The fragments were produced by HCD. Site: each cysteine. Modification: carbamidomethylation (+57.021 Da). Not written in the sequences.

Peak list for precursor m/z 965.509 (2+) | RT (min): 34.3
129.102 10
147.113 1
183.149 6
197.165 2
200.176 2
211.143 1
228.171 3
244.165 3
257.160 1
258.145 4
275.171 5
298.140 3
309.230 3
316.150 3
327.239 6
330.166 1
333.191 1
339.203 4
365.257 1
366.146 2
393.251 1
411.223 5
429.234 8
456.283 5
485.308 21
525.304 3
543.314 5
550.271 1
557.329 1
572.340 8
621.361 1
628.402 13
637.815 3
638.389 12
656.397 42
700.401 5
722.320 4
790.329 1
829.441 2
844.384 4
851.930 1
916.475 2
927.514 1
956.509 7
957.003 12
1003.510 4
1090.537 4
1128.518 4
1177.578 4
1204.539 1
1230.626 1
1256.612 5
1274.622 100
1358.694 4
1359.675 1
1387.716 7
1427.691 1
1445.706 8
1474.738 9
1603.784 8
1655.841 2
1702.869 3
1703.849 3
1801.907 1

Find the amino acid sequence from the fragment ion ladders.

In neutral form, the 2+ precursor at m/z 965.509 has a mass of 1929.003 Da.

Take water plus a proton (19.018) as the start and read the y series from the C-terminus:
y1 147.113: +128.095 = K
y2 275.171: +128.058 = Q
y4 485.308: +210.137 = a gap that could be L/I + P
y5 572.340: +87.032 = S
y6 700.401: +128.061 = Q
y7 829.441: +129.040 = E
y8 916.475: +87.034 = S
y9 1003.510: +87.035 = S
y10 1090.537: +87.027 = S
y11 1177.578: +87.041 = S
y12 1274.622: +97.044 = P
y13 1387.716: +113.094 = L/I
y14 1474.738: +87.022 = S
y15 1603.784: +129.046 = E
y17 1801.907: +198.123 = tentatively V + V
Difference between MH+ and the last y ion: 128.10 = K

From a start of one proton (1.007), the b ions read from the N-terminal end:
b2 228.171: +227.164 = a gap that could be K + V
b3 327.239: +99.068 = V
b4 456.283: +129.044 = E
b5 543.314: +87.031 = S
b6 656.397: +113.083 = L/I
b(n) 927.514: +271.117 = a gap that could be D + R
b(n) 1230.626: +303.112 = an unassigned stretch
b(n) 1358.694: +128.068 = Q
b(n) 1445.706: +87.012 = S
b(n) 1655.841: +210.135 = a gap that could be L/I + P
The whole peptide (MH+ - H2O) lies 256.16 above the last b ion, matching a gap that could be K + Q

b 228.171 plus y 1801.907 differs from the neutral mass plus two protons by 99.06 = V

Reading, N- to C-terminus: KVVESLPSSSSEQS<gap 210.135>QK (unresolved stretches are given as masses). Any L could be I.

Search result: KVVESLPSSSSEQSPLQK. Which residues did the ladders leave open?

PL accounts for the 210.135 gap (calc. 210.137).
The whole peptide comes to 1929.005 Da, against 1929.003 measured.

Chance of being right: 0.99
Marked peaks:
1274.622: y12
656.397: b6
485.308: y4
628.402: a6
957.003: prec-NH3^2+
638.389: b6-H2O
129.102: y1-H2O
1474.738: y14
1445.706: b14
572.340: y5
1603.784: y15
429.234: int. VESL
956.509: prec-H2O^2+
1387.716: y13
327.239: b3
543.314: b5
1256.612: y12-H2O
456.283: b4
700.401: y6
275.171: y2
258.145: y2-NH3
339.203: int. PLQ
1177.578: y11
1003.510: y9
1358.694: b13
1090.537: y10
309.230: b3-H2O
525.304: b5-H2O
298.140: int. VES-H2O
316.150: int. VES
228.171: b2
637.815: y12^2+
916.475: y8
1655.841: b16
200.176: a2
829.441: y7
927.514: b9
1230.626: b12
330.166: int. ESL
1427.691: b14-H2O
851.930: y16^2+
211.143: b2-NH3
1801.907: y17
147.113: y1
257.160: y2-H2O